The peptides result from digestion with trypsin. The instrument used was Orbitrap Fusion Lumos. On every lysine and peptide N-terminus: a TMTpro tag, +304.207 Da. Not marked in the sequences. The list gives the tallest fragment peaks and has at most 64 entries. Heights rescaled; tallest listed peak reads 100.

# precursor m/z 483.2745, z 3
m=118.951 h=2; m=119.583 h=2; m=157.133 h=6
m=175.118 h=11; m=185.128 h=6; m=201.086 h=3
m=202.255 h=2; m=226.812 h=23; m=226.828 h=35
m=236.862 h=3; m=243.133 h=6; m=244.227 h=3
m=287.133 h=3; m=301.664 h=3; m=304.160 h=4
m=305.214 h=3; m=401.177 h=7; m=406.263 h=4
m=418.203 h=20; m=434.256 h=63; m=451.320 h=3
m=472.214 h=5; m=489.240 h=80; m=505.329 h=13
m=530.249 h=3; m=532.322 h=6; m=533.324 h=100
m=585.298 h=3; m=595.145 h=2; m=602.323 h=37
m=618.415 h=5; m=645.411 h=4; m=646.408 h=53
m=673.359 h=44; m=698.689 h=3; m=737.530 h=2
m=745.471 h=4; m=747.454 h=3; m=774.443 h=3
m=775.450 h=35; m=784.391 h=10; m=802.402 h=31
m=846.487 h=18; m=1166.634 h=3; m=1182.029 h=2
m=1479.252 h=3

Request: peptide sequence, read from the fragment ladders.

The 3+ precursor at m/z 483.2745 corresponds to a neutral mass of 1446.802 Da.

Start at 19.018 (water plus a proton) and follow the y series from the C-terminus:
y1 175.118: +156.100 = R
y2 304.160: +129.042 = E
y3 418.203: +114.043 = N
y4 489.240: +71.037 = A
y5 602.323: +113.083 = L/I
y6 673.359: +71.036 = A
y7 802.402: +129.043 = E
Spacing between the final y ion and MH+: 645.41 = a stretch of undetermined residues

b ions, from the N-terminus, starting at a proton (1.007):
b1 434.256: +433.249 = E with the terminal +304.21
b2 533.324: +99.068 = V
b3 646.408: +113.084 = L/I
b4 775.450: +129.042 = E
b5 846.487: +71.037 = A

Peptide match EVLEALANER; calc. mass 1446.800 Da. These steps cannot tell L from I.

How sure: near certain
Fragment matches: 157.13: internal AL-CO, 175.12: y(1), 185.13: internal AL, 201.09: internal EA, 243.13: internal LE, 287.13: y(2)-NH3, 301.66: y(5)(2+), 304.16: y(2), 305.21: cleaved tag, 401.18: y(3)-NH3, 406.26: a(1), 418.20: y(3), 434.26: b(1), 472.21: y(4)-NH3, 489.24: y(4), 505.33: a(2), 533.32: b(2), 585.30: y(5)-NH3, 602.32: y(5), 618.42: a(3), 646.41: b(3), 673.36: y(6), 747.45: a(4), 775.45: b(4), 784.39: y(7)-H2O, 802.40: y(7), 846.49: b(5)